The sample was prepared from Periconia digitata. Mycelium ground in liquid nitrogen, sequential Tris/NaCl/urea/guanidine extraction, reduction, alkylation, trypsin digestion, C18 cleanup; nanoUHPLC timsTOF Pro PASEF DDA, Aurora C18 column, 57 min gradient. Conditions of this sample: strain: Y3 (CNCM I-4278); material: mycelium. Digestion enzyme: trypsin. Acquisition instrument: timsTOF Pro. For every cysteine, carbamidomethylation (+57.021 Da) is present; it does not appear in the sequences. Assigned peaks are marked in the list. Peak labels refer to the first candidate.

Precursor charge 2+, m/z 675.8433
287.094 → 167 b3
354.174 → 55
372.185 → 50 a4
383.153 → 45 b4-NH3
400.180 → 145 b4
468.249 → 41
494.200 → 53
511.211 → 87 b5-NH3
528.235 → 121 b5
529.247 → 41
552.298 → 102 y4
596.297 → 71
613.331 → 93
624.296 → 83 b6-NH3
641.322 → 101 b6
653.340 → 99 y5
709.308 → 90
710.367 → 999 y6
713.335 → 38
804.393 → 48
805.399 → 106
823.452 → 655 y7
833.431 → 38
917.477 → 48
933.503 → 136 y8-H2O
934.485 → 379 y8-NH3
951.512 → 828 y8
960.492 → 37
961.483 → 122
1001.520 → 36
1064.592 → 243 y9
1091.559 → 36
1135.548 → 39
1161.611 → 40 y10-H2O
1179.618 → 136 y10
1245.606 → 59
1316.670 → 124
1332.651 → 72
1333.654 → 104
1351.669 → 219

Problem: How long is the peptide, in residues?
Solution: Residue count: 12.

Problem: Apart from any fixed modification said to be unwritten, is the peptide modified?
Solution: No, there is none to report.

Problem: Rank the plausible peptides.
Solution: GNDIQIGTYLEK
Conf.: 0.99